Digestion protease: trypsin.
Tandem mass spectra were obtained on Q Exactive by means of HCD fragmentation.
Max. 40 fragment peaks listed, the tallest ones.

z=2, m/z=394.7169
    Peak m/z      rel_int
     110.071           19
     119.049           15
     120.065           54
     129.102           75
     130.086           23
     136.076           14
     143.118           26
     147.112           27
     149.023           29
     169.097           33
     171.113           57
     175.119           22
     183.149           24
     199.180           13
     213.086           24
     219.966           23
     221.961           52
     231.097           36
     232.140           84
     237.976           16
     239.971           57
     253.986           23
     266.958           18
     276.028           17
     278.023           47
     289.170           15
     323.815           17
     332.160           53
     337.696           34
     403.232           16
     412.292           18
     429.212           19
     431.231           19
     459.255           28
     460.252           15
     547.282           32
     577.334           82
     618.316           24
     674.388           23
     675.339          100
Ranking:
1. LGASLDGR, 0.99
PTMs: none
Theoretical neutral mass: 787.4188 Da
Mass error: +0.5 ppm
Share of listed intensity explained: 27%
Bonds covered: 6 of 7
Precursor neutral mass: 787.419 Da
Residues the ladder does not order: L5-D6
Fragment ions:
mz,ion
175.119,y1 +R
232.140,y2 +G
460.252,y4 +LD
547.282,y5 +S
618.316,y6 +A
675.339,y7 +G
171.113,b2 +LG
143.118,a2